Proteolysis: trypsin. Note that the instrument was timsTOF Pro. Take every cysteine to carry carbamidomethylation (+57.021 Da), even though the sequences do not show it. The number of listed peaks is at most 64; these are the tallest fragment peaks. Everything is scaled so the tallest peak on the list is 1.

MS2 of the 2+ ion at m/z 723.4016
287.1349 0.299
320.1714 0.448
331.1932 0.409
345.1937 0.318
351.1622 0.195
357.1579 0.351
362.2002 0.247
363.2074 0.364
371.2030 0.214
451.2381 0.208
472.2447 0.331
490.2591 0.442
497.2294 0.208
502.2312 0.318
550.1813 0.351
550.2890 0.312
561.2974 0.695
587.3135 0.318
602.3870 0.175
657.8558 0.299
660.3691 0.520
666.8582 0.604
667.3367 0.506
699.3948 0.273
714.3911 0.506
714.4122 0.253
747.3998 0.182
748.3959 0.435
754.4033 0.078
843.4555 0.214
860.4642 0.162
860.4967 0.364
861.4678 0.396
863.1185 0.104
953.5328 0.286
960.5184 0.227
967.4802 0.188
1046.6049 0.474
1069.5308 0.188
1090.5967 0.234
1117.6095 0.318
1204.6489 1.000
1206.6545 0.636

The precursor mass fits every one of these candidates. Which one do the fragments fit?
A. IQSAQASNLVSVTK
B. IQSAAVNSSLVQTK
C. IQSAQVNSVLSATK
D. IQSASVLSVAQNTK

The answer is D.

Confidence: almost certain
Fragment assignments: 362.2002 = y3+ +NTK; 490.2591 = y4+ +Q; 561.2974 = y5+ +A; 660.3691 = y6+ +V; 747.3998 = y7+ +S; 860.4967 = y8+ +L; 1046.6049 = y10+ +SV; 1117.6095 = y11+ +A; 1204.6489 = y12+ +S; 666.8582 = y13++ +Q; 699.3948 = b7+; 472.2447 = y4-H2O+; 843.4555 = y8-NH3+; 657.8558 = y13-H2O++; 714.3911 = precursor-H2O++; 287.1349 = internal-QSA